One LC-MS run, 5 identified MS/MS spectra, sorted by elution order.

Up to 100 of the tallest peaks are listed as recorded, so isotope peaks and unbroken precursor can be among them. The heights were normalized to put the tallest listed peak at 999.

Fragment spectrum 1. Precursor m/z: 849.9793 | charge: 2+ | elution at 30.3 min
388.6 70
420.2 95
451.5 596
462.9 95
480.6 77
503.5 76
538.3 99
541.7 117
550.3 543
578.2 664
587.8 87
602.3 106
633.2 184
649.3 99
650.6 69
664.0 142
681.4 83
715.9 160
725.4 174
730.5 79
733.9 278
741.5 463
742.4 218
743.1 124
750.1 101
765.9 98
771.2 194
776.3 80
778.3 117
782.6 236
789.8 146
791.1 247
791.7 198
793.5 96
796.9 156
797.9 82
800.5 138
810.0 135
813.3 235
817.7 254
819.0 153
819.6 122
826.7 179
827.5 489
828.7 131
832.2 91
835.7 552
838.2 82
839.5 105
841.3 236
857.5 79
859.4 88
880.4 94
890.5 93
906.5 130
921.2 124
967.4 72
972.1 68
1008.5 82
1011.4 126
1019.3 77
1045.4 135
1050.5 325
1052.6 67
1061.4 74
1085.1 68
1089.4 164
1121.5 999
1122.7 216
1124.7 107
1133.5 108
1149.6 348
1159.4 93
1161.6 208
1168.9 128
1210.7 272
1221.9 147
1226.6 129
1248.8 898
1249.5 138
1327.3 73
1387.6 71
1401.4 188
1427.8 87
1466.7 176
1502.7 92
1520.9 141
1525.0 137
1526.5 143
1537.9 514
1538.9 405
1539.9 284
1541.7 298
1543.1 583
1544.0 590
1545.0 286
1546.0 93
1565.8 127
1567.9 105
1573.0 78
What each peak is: y8 (1121.5); b10 (1248.8); b3 (578.2); y1 (451.5); y2 or a3 (550.3); b9 (1149.6); b8 (1050.5); y8 13C (1122.7); y5 (906.5); y4 (778.3); y3 (649.3); b6 (793.5)
Hits:
* [TMTpro]-GTDSGAQEVVK[TMTpro] [98%]
Monoisotopic mass: 1697.9445 Da
Precursor mass error: -0.3 ppm

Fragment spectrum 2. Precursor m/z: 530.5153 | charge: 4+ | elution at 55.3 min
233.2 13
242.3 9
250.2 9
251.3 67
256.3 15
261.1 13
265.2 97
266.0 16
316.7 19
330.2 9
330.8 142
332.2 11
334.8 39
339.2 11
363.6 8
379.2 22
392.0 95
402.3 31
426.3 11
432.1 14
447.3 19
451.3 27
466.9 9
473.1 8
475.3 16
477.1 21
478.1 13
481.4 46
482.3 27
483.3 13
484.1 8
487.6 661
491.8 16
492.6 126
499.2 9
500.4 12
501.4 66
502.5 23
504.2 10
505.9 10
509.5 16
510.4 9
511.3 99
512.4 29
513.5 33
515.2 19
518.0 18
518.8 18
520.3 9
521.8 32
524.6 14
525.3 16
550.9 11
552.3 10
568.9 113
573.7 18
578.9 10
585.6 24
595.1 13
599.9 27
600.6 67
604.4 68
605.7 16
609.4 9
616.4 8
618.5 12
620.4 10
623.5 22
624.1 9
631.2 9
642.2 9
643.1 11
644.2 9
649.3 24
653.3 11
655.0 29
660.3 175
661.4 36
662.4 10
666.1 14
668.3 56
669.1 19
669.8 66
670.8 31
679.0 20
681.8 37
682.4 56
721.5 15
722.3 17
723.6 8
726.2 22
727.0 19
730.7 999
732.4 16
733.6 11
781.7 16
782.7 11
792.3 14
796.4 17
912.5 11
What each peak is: y12++ (730.7); y12+++ (487.6); b3 (660.3); b3++ (330.8); y8++ (492.6); b7++ (568.9); b6++ or b2-H2O (511.3); b2++ (265.2); b1 (392.0); b8++ (604.4); b9++ (669.8); a2 (501.4); y5 (668.3); y5++ (334.8); y11++ (681.8); b3 13C (661.4); y3 (402.3); b10++ (726.2); b4++ (379.2); y5 13C (669.1)
Hits:
* [TMTpro]-SHMPYTDAMIHEVQR [99%]
Monoisotopic mass: 2118.0311 Da
Precursor mass error: +0.5 ppm

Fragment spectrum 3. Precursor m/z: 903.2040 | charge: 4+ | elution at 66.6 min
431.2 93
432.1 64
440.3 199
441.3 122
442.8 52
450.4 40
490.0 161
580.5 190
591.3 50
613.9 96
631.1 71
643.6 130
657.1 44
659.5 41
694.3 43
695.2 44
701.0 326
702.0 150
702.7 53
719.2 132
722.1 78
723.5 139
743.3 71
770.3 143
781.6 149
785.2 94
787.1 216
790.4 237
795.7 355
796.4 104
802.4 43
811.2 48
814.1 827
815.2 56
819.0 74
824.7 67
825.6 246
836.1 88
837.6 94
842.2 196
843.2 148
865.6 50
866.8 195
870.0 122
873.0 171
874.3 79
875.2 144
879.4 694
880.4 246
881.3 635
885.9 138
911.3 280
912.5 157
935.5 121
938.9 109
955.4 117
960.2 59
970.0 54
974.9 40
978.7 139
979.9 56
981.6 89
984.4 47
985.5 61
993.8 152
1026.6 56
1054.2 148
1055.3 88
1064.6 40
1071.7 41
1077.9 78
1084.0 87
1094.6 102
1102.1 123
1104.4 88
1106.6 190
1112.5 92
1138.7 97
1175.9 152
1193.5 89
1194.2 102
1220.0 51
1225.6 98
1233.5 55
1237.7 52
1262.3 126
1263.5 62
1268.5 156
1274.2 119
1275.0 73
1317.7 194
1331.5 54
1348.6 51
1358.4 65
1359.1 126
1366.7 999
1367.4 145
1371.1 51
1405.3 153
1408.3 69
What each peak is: b9++ (814.1); y5 (879.4); b7++ (701.0); y5 13C (880.4); y5++ (440.3); y2 (580.5); y6++ (490.0); y6 (978.7); y10++ (723.5); y8 (1225.6); y7 (1138.7); y12++ (837.6); b16++ (1193.5); b3 (985.5); b2++ (442.8)
Hits:
* [TMTpro]-K[TMTpro]FTDEGNPEPVNNNGYSC[Carbamidomethyl]VPSDEK[TMTpro] [99%]
Monoisotopic mass: 3608.7875 Da
Precursor mass error: -0.2 ppm

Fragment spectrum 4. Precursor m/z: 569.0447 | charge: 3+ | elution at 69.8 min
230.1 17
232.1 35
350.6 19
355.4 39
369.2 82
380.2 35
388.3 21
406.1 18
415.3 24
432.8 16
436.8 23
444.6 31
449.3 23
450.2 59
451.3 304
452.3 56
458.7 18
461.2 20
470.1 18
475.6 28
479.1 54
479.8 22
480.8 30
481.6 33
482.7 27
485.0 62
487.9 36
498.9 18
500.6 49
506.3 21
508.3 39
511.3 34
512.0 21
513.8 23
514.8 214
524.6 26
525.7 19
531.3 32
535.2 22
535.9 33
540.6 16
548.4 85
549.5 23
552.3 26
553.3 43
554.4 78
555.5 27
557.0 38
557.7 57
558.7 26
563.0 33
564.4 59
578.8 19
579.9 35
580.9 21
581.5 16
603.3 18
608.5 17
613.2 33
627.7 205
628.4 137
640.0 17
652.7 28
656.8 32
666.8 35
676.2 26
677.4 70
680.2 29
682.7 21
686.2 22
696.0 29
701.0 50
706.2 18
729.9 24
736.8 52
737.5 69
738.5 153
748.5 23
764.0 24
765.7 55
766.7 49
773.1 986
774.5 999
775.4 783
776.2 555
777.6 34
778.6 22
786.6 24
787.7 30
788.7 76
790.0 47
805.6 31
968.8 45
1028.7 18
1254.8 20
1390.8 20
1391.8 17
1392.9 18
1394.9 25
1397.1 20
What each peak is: y1 (451.3); b4++ (514.8); b6++ (627.7); b1++ (369.2); y3 (677.4); b1 (737.5); y2 (564.4); y1 13C (452.3); y5 (805.6); y4 (748.5); b6 (1254.8)
Hits:
* [TMTpro]-K[TMTpro]YGALLK[TMTpro] [90%]
Monoisotopic mass: 1704.1120 Da
Precursor mass error: +0.2 ppm

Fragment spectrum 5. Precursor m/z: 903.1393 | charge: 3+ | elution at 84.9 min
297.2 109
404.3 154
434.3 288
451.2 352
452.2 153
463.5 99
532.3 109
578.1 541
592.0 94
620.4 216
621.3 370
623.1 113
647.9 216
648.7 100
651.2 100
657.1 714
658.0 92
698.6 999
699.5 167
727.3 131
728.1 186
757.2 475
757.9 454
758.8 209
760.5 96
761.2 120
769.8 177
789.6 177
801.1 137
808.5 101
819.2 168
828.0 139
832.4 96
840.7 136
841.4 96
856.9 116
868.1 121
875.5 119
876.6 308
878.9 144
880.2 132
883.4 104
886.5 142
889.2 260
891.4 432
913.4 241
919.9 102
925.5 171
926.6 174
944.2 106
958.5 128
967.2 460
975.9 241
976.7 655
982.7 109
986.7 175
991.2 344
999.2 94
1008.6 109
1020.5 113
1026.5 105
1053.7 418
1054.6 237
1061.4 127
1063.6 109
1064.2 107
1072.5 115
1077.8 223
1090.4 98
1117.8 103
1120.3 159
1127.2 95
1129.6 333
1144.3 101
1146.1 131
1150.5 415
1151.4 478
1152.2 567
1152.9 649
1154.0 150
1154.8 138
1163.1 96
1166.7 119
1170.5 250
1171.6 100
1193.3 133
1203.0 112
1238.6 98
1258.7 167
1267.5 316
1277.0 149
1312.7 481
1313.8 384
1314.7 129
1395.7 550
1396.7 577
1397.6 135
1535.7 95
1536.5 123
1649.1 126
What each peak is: y12++ (698.6); b11++ (657.1); y22++ (1152.9); y12 13C (1396.7); y12 (1395.7); b11 (1312.7); b8 (1053.7); b11 13C (1313.8); y3 (451.2); b18++ (991.2); b22++ (1267.5); y3-NH3 (434.3); b16-H2O++ (889.2); y10 (1170.5); y7 (913.4); b8 13C (1054.6); b11-H2O++ (647.9); b17++ (926.6); b20-H2O++ (1120.3); b1 (404.3); y15++ (828.0); y5 (727.3); b19++ (1072.5); b21++ (1203.0); b19-H2O++ (1063.6); b3 (532.3); y8 (1026.5); y10 13C (1171.6); b13-H2O++ (760.5); b15-H2O++ (832.4); b15++ (841.4)
Hits:
* [TMTpro]-VAGPQPAQTGTPQGSLGEYLFER [99%]
Monoisotopic mass: 2706.3938 Da
Precursor mass error: +0.8 ppm

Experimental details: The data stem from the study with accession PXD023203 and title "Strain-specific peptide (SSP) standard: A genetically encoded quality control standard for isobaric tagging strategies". The sample was obtained from Mus musculus. Sample details: material: liver; mixed channels: liver from 8 mouse strains (129S1/SvImJ, A/J, C57BL/6J, CAST/EiJ, NOD/ShiLtJ, NZO/HlLtJ, PWK/PhJ, WSB/EiJ). The sample was digested using trypsin. MS2 spectra: CID, acquired on Orbitrap Eclipse. Fragment m/z values are accurate only to about 0.5.